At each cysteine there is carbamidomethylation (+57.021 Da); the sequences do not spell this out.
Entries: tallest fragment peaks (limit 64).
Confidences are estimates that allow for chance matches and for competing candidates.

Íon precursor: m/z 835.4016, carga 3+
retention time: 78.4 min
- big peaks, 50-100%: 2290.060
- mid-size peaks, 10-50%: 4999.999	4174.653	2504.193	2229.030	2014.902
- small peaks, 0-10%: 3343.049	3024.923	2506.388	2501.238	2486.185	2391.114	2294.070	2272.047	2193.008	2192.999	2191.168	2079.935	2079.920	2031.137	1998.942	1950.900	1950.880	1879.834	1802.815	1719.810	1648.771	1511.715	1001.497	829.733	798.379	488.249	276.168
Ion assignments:
- y2, 276.168
- y4, 488.249
- y8, 1001.497
- y12, 1511.715
- y13, 1648.771
- y14, 1719.810
- y15, 1879.834
- y16, 1950.880
- y17, 2079.920
- y18, 2192.999
- y19, 2290.060
- y20, 2391.114
- b19, 2229.030
- y19-H2O, 2272.047
- b17-H2O, 1998.942
- precursor-NH3³⁺, 829.733
- precursor, 2504.193
Best hit: LTPLEACAHTFFDELRDPDTR (99%)
Mods: only the fixed ones; Elemental formula: C109H166N30O36S; Monoisotopic mass: 2503.1802 Da; Mass error: +1.1 ppm; Intensity explained: 74%; Backbone bonds with an ion: 12 of 20; Residues whose order the peaks leave open: T10-D13, E14-D17, P18-D19, T20-R21

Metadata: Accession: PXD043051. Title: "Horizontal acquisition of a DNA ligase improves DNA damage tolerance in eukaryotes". Sample origin: Adineta vaga. Sample conditions: material: whole animal soluble protein extract. Cleaved with trypsin. MS instrument: timsTOF Pro.